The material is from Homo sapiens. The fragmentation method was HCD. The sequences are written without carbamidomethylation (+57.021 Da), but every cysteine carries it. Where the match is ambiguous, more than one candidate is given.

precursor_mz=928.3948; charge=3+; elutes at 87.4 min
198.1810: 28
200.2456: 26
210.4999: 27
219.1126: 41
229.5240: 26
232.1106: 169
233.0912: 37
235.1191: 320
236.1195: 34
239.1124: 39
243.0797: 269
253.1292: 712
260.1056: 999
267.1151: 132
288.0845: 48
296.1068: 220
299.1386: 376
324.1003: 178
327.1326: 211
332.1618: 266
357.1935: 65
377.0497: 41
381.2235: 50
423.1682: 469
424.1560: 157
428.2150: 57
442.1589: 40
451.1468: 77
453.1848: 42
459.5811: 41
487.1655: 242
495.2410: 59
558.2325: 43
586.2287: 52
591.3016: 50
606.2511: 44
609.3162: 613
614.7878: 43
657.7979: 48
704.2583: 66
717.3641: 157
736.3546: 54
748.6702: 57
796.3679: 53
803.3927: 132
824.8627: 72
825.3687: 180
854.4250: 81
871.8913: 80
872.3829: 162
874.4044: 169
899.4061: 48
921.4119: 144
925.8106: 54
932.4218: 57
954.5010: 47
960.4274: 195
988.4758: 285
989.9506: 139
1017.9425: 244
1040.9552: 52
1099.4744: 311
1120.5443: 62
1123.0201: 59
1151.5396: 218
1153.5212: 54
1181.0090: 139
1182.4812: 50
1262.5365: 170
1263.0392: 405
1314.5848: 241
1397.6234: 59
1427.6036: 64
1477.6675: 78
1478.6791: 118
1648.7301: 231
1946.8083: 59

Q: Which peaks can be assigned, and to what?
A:
b2: 260.1056
y2: 253.1292
y5: 609.3162
b3: 423.1682
y21++ isotope: 1263.0392
internal-YY-CO: 299.1386
y2-H2O: 235.1191
y19++: 1099.4744
y9: 988.4758
y18++: 1017.9425
internal-CYY: 487.1655
y14: 1648.7301
internal-CY-CO: 296.1068
y10: 1151.5396
internal-YY: 327.1326
y17++: 960.4274
internal-CY: 324.1003
y21++: 1262.5365
a2: 232.1106
y15++: 874.4044
y20++: 1181.0090
y7: 803.3927
y12 isotope: 1478.6791
y12: 1477.6675
internal-YDGD: 451.1468
y14++: 824.8627
internal-PMK: 357.1935
y4-NH3: 495.2410
y13++: 796.3679
b4: 586.2287
y3: 381.2235
y11++: 657.7979
internal-DGD: 288.0845
internal-YYD: 442.1589

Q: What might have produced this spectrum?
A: VCYYYDGDVGNYYYGQGHPMKPH (prob. 99%)

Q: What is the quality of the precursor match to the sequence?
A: The calculated m/z comes out at 928.3933, for an error of +1.6 ppm.

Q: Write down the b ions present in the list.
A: b2, b3 and b4.